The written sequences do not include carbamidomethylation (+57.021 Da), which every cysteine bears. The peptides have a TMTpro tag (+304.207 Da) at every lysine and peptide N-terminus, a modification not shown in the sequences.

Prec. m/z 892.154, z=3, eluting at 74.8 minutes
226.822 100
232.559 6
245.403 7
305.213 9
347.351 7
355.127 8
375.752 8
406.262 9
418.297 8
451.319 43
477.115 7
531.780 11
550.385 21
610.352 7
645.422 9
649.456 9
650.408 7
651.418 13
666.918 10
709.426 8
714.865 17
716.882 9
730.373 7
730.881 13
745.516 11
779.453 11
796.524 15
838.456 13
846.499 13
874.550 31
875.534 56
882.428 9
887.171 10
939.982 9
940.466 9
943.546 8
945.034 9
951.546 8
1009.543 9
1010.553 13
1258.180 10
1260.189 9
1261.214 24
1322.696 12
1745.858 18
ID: TFGVEIENQHYQQFVVK
Certainty: confident
Alternatives: none close
Modified residues: only the fixed ones
Monoisotopic mass: 2673.4412 Da
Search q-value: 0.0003
Precursor neutral mass: 2673.440 Da
Order taken from the database: F2-G3, E7-Q9, Y11-Q13
Interpreted peaks:
mz,ion
305.213,tag ion
406.262,b1
451.319,y1
550.385,y2
610.352,b3
649.456,y3
709.426,b4
730.373,b10^2+
796.524,y4
838.456,b5
939.982,b13^2+
951.546,b6
1322.696,b9

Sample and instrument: The digest was prepared with trypsin. Tandem mass spectra were obtained on Orbitrap Fusion Lumos.